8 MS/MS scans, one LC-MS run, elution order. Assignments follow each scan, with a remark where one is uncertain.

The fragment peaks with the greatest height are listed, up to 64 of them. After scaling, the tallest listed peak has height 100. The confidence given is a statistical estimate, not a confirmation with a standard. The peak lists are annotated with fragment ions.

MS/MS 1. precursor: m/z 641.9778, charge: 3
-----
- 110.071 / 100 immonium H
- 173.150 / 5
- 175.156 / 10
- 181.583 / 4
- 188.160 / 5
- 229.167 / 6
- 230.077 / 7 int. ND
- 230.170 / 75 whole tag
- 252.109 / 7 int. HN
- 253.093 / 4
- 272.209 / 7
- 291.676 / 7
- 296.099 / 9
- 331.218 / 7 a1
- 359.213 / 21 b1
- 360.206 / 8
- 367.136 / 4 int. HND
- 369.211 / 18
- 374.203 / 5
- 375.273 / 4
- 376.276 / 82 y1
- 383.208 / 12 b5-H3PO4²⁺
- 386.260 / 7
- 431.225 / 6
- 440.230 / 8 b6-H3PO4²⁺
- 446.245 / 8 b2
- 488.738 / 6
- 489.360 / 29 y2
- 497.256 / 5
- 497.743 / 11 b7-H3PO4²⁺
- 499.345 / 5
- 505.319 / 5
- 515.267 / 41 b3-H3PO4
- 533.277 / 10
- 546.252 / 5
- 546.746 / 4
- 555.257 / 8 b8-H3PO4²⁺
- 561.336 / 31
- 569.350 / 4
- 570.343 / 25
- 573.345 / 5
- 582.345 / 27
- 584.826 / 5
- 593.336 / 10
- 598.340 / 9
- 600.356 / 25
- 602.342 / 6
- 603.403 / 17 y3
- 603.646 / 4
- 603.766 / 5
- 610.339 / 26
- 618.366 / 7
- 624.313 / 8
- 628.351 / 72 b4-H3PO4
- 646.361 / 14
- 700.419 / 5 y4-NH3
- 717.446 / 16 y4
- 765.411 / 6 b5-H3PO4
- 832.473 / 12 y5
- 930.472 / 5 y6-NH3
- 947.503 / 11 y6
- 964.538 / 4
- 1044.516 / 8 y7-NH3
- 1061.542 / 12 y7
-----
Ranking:
  [TMT6plex]-ESS[Phospho]LHNDDNNIK[TMT6plex] | near certain, 98%
Error: -1.3 ppm; Precursor neutral mass: 1922.912 Da

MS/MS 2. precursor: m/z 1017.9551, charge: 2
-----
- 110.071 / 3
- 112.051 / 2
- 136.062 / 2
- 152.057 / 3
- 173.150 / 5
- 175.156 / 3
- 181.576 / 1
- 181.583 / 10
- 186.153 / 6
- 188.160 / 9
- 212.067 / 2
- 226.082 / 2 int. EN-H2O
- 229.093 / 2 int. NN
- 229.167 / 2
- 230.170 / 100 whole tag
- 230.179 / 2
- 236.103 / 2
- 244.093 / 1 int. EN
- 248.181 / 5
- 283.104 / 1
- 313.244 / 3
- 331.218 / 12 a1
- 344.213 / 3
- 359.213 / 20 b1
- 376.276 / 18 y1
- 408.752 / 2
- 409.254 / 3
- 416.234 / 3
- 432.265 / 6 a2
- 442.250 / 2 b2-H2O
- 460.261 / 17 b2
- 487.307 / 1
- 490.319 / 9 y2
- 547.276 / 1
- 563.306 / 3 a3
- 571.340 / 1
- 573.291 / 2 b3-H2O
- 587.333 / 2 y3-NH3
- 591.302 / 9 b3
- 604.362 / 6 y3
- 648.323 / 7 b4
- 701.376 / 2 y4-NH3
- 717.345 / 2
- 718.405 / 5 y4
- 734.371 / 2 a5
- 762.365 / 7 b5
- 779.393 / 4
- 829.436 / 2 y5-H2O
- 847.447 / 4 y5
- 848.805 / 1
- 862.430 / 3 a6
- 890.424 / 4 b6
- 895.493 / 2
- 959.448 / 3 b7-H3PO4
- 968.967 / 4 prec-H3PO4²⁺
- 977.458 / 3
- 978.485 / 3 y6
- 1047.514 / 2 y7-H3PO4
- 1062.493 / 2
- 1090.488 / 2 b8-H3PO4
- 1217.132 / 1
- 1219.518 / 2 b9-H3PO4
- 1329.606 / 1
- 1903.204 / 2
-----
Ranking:
  [TMT6plex]-ETMGNQS[Phospho]MENNNK[TMT6plex] | near certain, 99%
Error: +0.2 ppm; Precursor neutral mass: 2033.896 Da

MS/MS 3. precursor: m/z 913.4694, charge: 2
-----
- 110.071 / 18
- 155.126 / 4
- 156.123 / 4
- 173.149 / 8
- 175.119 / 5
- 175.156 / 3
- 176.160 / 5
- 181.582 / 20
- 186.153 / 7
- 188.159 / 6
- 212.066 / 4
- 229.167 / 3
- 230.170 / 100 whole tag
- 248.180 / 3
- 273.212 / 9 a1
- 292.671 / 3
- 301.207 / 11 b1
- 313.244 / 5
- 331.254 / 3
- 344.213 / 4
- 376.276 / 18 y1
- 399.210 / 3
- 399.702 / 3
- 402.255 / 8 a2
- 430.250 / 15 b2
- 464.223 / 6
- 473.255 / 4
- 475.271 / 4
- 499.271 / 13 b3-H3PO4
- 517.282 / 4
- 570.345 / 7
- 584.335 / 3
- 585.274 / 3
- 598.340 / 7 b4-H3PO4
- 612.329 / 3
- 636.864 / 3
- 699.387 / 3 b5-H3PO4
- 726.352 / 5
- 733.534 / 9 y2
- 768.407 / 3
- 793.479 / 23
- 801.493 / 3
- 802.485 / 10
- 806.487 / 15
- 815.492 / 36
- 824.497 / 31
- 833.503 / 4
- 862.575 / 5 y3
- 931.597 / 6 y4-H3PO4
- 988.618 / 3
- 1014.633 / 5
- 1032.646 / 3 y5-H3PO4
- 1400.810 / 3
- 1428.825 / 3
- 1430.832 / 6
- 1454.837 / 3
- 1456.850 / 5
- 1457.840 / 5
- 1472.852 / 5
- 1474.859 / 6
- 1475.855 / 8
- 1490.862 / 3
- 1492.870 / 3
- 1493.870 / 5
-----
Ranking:
  [TMT6plex]-AES[Phospho]VTS[Phospho]EK[TMT6plex]K[TMT6plex] | very likely, 90%
  [TMT6plex]-AESVT[Phospho]S[Phospho]EK[TMT6plex]K[TMT6plex] | long shot, 5%
These differ only in where the modification sits.
Error: -0.1 ppm; Precursor neutral mass: 1824.924 Da

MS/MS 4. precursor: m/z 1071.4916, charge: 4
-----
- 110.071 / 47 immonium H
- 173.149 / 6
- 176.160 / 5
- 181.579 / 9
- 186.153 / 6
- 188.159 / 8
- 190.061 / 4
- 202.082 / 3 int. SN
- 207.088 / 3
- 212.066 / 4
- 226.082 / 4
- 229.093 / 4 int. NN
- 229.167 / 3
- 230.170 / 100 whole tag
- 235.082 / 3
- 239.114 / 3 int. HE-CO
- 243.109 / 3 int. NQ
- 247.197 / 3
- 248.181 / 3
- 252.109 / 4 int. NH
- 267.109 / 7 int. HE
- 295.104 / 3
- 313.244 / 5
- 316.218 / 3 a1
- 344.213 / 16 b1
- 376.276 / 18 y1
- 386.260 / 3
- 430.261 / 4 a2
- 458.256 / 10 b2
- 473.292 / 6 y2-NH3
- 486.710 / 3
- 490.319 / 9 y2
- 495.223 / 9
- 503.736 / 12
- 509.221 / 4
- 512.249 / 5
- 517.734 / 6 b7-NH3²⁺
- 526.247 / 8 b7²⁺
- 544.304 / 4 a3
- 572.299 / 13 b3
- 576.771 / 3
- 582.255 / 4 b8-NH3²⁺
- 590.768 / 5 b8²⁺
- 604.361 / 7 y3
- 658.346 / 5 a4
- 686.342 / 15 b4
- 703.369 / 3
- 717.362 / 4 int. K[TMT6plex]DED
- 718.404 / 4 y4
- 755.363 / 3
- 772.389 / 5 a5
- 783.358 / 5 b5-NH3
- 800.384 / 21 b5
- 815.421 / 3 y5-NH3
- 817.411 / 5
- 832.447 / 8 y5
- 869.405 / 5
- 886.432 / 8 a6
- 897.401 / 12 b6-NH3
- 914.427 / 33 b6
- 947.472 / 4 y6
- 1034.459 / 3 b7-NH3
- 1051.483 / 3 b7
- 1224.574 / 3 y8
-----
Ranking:
  [TMT6plex]-NNNNNNHESNEENQNSFIK[TMT6plex]DEDNYDNNNNK[TMT6plex] | near certain, 99%
Error: -0.4 ppm; Precursor neutral mass: 4281.937 Da

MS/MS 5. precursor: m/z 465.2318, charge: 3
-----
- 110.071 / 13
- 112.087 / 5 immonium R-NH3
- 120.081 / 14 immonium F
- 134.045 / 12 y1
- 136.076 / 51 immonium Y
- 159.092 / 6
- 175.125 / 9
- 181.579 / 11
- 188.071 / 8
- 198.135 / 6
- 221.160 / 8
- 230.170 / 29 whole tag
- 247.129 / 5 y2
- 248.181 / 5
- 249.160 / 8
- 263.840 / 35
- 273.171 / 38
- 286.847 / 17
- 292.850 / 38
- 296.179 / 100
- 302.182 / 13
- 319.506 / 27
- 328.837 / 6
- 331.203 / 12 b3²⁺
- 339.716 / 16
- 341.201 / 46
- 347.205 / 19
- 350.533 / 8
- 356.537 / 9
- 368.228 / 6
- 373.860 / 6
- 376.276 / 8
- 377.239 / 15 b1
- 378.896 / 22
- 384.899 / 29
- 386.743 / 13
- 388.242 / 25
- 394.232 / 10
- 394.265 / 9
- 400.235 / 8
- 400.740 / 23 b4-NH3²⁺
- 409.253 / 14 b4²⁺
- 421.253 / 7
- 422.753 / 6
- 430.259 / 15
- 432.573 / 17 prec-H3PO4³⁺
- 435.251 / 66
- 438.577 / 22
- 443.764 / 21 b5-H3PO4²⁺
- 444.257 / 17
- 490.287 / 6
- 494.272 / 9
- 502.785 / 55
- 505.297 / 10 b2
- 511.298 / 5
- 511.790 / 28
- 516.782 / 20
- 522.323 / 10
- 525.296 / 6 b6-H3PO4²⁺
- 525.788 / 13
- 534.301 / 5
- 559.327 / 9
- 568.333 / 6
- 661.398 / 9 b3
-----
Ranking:
  [TMT6plex]-FQRRS[Phospho]YLD | near certain, 98%
Error: -1.3 ppm; Precursor neutral mass: 1392.674 Da

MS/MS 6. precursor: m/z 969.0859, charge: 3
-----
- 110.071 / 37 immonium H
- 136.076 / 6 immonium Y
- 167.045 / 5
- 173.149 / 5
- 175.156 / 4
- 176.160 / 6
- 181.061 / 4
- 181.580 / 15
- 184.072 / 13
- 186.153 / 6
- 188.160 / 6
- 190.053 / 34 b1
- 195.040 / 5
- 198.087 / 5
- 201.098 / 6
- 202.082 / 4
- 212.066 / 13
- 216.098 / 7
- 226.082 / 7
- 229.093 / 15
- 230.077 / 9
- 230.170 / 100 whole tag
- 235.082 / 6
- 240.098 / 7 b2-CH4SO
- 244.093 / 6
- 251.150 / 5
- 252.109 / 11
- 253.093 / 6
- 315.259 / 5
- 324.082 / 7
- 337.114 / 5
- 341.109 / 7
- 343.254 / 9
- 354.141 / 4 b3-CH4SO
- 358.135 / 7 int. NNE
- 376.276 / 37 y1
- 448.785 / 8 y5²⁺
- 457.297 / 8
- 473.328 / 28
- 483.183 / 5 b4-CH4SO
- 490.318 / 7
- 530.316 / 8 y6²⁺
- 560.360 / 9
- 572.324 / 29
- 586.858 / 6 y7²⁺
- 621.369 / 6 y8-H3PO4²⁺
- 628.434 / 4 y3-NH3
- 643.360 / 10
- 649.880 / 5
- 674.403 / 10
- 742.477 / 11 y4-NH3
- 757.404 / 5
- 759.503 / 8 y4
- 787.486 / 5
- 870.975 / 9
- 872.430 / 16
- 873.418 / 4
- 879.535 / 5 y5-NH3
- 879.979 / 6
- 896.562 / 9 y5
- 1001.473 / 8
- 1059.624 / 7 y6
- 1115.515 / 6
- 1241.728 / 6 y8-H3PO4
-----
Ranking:
  [Acetyl]-M[Oxidation]NNENTMNNDDNTS[Phospho]LYHNLRK[TMT6plex] | very likely, 85%
Error: -0.4 ppm; Precursor neutral mass: 2904.236 Da

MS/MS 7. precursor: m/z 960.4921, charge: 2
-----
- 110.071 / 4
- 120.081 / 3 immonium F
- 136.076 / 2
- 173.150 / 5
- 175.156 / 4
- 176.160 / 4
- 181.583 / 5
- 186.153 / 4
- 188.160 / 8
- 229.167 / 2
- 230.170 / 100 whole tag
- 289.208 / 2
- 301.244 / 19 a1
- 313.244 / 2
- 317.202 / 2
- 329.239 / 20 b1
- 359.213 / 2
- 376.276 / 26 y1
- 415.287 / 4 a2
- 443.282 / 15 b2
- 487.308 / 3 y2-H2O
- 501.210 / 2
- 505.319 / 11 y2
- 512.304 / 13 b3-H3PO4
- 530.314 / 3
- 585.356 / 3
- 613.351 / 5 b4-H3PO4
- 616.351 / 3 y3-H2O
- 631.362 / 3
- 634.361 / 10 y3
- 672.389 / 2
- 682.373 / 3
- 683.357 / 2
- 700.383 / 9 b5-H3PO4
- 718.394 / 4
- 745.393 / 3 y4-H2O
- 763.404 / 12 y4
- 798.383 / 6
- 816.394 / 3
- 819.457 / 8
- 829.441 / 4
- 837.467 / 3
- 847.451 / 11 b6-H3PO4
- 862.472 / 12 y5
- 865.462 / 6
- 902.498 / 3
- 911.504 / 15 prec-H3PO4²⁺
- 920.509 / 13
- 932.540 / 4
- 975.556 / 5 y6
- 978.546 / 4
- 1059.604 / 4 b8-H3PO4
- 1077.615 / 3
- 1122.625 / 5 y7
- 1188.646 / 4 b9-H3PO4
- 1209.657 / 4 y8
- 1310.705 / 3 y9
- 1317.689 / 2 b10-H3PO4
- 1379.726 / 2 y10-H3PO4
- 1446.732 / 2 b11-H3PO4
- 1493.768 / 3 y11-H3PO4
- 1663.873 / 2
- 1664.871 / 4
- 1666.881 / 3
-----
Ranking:
  [TMT6plex]-VNS[Phospho]TSFIVEEEK[TMT6plex] | likely, 65%
  [TMT6plex]-VNSTS[Phospho]FIVEEEK[TMT6plex] | long shot, 25%
  [TMT6plex]-VNST[Phospho]SFIVEEEK[TMT6plex] | long shot, 10%
These differ only in where the modification sits.
Precursor neutral mass: 1918.970 Da

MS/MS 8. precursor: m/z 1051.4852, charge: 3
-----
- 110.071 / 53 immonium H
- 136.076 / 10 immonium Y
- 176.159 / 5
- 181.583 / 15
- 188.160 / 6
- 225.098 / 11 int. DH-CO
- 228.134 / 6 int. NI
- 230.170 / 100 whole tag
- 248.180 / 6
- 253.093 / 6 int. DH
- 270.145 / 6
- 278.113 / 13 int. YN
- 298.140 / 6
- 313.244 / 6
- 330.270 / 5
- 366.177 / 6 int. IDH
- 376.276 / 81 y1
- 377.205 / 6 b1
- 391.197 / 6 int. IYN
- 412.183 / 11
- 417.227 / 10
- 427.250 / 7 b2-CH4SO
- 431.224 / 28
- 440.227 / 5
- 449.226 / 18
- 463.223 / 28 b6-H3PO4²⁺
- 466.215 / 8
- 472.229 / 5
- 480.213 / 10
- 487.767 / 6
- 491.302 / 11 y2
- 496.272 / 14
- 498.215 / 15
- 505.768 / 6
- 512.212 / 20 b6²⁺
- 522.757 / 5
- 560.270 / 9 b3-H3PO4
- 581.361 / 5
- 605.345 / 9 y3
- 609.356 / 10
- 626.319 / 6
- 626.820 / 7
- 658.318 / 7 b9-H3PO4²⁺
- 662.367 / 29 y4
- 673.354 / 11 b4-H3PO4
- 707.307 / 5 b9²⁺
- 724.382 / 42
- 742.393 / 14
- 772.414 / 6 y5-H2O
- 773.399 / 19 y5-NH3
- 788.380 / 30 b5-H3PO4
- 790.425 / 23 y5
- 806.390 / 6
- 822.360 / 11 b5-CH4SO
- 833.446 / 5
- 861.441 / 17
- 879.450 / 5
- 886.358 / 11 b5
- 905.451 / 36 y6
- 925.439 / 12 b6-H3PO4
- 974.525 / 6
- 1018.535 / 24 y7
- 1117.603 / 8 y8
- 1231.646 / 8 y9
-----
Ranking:
  [TMT6plex]-M[Oxidation]NS[Phospho]IDHIYNIDS[Phospho]LNVIDQGNDK[TMT6plex] | very likely, 95%
Error: -0.1 ppm; Precursor neutral mass: 3151.434 Da

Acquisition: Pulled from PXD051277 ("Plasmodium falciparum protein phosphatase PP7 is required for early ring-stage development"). The sample was sourced from Plasmodium falciparum 3D7. Sample details: strain: 3D7 DiCre PP7-HA:loxP; material: schizonts (saponin-lysed parasite pellet); medium: RPMI 1640 with Albumax II in human erythrocytes; extract: SMOAC phosphopeptide enrichment, basic reversed-phase fractionation; tmt channels: vehicle (DMSO) vs rapamycin-induced PP7 disruption, 5 each; fraction: fraction 4. Enzymatic digestion was performed using trypsin. The spectra come from Orbitrap Eclipse, and fragmentation was by HCD.